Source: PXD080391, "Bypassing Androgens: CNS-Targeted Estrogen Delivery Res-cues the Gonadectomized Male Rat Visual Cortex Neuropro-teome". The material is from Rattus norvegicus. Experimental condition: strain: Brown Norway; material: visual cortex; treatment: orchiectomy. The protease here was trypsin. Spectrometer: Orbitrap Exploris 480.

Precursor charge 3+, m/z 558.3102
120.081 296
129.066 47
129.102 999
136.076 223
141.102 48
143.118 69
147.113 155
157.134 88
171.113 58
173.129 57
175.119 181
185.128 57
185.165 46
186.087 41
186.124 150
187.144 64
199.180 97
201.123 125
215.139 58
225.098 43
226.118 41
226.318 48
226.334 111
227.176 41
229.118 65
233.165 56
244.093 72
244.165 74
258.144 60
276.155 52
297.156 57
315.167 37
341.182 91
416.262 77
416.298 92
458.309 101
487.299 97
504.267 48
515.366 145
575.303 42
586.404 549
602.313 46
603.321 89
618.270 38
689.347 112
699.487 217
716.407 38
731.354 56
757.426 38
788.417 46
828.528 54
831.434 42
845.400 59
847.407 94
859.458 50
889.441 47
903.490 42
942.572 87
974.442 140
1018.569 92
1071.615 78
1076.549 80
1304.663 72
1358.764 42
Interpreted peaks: [(147.11, "y1+"), (416.30, "y3+"), (515.37, "y4+"), (586.40, "y5+"), (699.49, "y6+"), (828.53, "y7+"), (942.57, "y8+"), (1071.62, "y9+"), (1358.76, "y12+"), (186.12, "b2+"), (315.17, "b3+"), (602.31, "b6+"), (731.35, "b7+"), (845.40, "b8+"), (974.44, "b9+"), (129.10, "y1-H2O+"), (297.16, "b3-H2O+")]
Call: GKESSIENEIAVLRK
Certainty: 0.99
Modifications: none; Calculated monoisotopic mass: 1671.9155 Da; Error: -4.0 ppm; Intensity explained: 45%; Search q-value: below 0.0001; Order taken from the database: G1-K2, S4-I6, L13-R14